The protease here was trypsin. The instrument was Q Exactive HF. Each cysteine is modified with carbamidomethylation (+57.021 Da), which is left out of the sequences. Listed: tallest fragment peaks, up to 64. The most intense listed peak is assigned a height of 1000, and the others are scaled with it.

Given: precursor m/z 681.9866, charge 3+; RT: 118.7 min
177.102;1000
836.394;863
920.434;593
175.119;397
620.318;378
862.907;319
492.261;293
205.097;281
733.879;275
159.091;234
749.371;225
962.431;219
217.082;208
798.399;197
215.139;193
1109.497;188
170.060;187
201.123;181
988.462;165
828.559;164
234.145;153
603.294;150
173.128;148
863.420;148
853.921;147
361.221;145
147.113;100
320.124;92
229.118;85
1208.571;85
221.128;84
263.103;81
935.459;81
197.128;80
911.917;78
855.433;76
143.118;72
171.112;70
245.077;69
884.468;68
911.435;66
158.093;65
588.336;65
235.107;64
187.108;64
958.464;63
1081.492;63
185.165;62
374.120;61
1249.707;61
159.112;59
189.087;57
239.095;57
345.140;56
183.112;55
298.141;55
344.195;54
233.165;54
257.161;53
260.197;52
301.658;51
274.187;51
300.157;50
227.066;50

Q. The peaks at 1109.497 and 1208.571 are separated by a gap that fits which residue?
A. That is a gap of 99.074, so it matches valine (V) (residue mass 99.068).

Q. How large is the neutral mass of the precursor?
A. Take the m/z, subtract 1.00728, multiply what remains by 3, and you get 2042.938 Da.

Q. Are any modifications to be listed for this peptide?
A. No, none to report.

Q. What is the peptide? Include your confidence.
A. GFDEEIRDFVSEQMSVR (99%)

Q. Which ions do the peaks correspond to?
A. y1-NH3 (158.093) | internal VS-CO (159.112) | y1 (175.119) | a2 (177.102) | internal VS (187.108) | internal SE-CO (189.087) | b2 (205.097) | internal SE (217.082) | internal DE-H2O (227.066) | internal FD-CO (235.107) | internal DE (245.077) | y2-NH3 (257.161) | internal FD (263.103) | y2 (274.187) | y5-H2O 2+ (301.658) | b3 (320.124) | y3-NH3 (344.195) | internal SEQ (345.140) | y3 (361.221) | internal DEE (374.120) | y4 (492.261) | y5-NH3 (603.294) | y5 (620.318) | y12 2+ (733.879) | y6 (749.371) | y13 2+ (798.399) | y7 (836.394) | y14-H2O 2+ (853.921) | y14 2+ (862.907) | y15-H2O 2+ (911.435) | y15-NH3 2+ (911.917) | y15 2+ (920.434) | y8 (935.459) | b8 (962.431) | a9 (1081.492) | b9 (1109.497) | b10 (1208.571)

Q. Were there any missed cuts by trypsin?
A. Uncut after R7; total 1.

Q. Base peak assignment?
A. mz=177.102; ion=a2; description=the first 2 residues (GF), charge 1+, minus CO

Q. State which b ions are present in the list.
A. b2, b3, b8, b9 and b10.

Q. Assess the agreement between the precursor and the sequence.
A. m/z (calc) = 681.9862; error = +0.6 ppm.